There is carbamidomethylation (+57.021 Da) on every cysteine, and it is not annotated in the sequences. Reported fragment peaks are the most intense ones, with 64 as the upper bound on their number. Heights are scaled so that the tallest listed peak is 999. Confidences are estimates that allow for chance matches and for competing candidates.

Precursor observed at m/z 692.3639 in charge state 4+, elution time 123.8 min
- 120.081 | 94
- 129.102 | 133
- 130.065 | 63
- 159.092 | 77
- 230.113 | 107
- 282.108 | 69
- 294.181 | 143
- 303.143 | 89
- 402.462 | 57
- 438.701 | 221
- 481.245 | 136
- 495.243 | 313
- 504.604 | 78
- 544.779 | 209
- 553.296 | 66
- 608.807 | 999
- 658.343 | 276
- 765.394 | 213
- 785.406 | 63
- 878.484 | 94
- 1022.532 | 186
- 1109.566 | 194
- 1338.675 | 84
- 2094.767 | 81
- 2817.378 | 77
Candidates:
1. HAATSHVGDIVQVLTQSGSLWEGVFK (0.90)
Chemical formula: C124H192N34O38
Calculated monoisotopic mass: 2765.4137 Da
Error: +4.6 ppm
Share of listed intensity explained: 85%
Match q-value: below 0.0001
Neutral mass: 2765.426 Da
Stretches of unproven order: H1-H6, V7-D9, T15-Q16, G18-S19, W21-V24, F25-K26
Assignments:
294.181  y2
765.394  y6
878.484  y7
1022.532  y9
1109.566  y10
1338.675  y12
303.143  b6(2+)
438.701  b9(2+)
495.243  b10(2+)
544.779  b11(2+)
608.807  b12(2+)
658.343  b13(2+)
553.296  b16(3+)
129.102  y1-18
230.113  int(TQ)
120.081  F immonium
159.092  W immonium

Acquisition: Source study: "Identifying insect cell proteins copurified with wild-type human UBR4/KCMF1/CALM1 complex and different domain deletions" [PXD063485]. Species: Trichoplusia ni. Sample conditions: strain: High Five cells; material: purified recombinant human UBR4/KCMF1/CALM1 complex with copurified insect proteins; extract: HisTrap affinity and size-exclusion purification. Cleaved with trypsin. Fragmentation by HCD; spectra measured on Orbitrap Exploris 480.